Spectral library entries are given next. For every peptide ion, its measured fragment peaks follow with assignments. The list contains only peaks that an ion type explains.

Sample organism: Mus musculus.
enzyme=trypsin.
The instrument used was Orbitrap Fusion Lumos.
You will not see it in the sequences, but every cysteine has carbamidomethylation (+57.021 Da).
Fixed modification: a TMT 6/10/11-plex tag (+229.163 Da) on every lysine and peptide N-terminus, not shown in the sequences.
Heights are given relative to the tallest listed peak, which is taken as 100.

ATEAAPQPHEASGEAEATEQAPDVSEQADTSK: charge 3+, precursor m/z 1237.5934
[207.1235:16] internal PH-CO
[213.0866:8] internal PD
[226.1184:13] internal PQ
[230.1699:41] cleaved tag
[235.1186:28] internal PH
[273.2107:5] a_1
[284.1241:7] internal APD
[301.2071:13] b_1
[312.1550:10] internal PDV
[345.1397:7] internal SEQ
[364.1611:13] internal PHE
[376.2753:15] y_1
[402.2548:10] b_2
[463.3064:9] y_2
[522.2275:6] internal PHEAS
[531.2971:27] b_3
[564.3557:36] y_3
[574.3393:10] a_4
[602.3345:50] b_4
[622.8070:5] b_10-NH3^2
[645.3747:6] a_5
[673.3714:100] b_5
[679.3821:14] y_4
[703.3514:6] y_11^2
[738.8690:10] b_13^2
[750.4194:25] y_5
[838.9073:11] b_15^2
[870.4880:27] a_7
[878.4774:14] y_6
[894.9203:6] b_16-NH3^2
[898.4832:77] b_7
[929.9362:6] b_17-H2O^2
[1007.5225:9] y_7
[1094.5518:23] y_8
[1118.0122:6] b_20^2
[1132.5940:21] b_9
[1193.6168:8] y_9
[1261.6385:39] b_10
[1332.6735:17] b_11
[1405.7021:31] y_11
[1476.7382:7] b_13
[1605.7709:11] b_14
[1805.8521:19] b_16
[1876.8934:16] b_17
P(correct): 99%

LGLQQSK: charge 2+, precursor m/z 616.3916
[101.0708:4] imm. Q
[230.1699:100] cleaved tag
[315.2590:19] a_1
[343.2542:23] b_1
[376.2755:21] y_1
[400.2757:24] b_2
[463.3084:14] y_2
[485.3642:10] a_3
[513.3603:13] b_3
[591.3670:12] y_3
[641.4189:12] b_4
[702.3957:8] y_4-NH3
[719.4247:14] y_4
[741.4824:5] a_5
[769.4767:8] b_5
[856.5079:6] b_6
[889.5319:25] y_6
P(correct): 99%

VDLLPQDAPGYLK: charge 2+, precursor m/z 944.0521
[230.1696:42] cleaved tag
[301.2427:11] a_1
[318.1446:4] internal PGY
[329.2382:9] b_1
[341.1449:12] internal PQD
[376.2751:28] y_1
[412.1839:4] internal PQDA
[444.2649:100] b_2
[489.3584:13] y_2
[529.3534:9] a_3
[557.3486:51] b_3
[642.4367:11] a_4
[652.4229:5] y_3
[670.4331:35] b_4
[806.4974:33] y_5
[877.5341:11] y_6
[992.5652:4] y_7
[1010.5727:11] b_7
[1081.6017:4] b_8
[1217.6715:17] y_9
P(correct): 99%

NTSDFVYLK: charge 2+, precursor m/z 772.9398
[120.0806:5] imm. F
[230.1698:100] cleaved tag
[316.2174:8] a_1
[344.2125:31] b_1
[376.2752:61] y_1
[417.2645:9] a_2
[445.2604:17] b_2
[489.3593:32] y_2
[504.3008:6] a_3
[532.2924:8] b_3
[629.3051:6] b_4-H2O
[647.3193:100] b_4
[652.4227:35] y_3
[751.4897:11] y_4
[794.3879:45] b_5
[865.4615:8] a_6
[893.4557:49] b_6
[898.5593:24] y_5
[1013.5843:10] y_6
[1028.5272:11] a_7
[1056.5204:34] b_7
[1100.6183:8] y_7
[1169.6012:12] b_8
[1201.6616:9] y_8
P(correct): 99%

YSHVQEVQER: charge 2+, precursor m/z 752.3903
[110.0710:11] imm. H
[136.0753:10] imm. Y
[158.0919:5] y_1-NH3
[175.1181:24] y_1
[230.1698:100] cleaved tag
[324.1659:5] internal SHV
[365.2380:10] a_1
[393.2331:14] b_1
[480.2647:11] b_2
[589.3288:8] a_3
[617.3235:24] b_3
[688.3978:6] a_4
[716.3926:10] b_4
[788.3881:8] y_6
[844.4513:9] b_5
[887.4585:6] y_7
[973.4941:12] b_6
[1111.5446:6] y_9
P(correct): 99%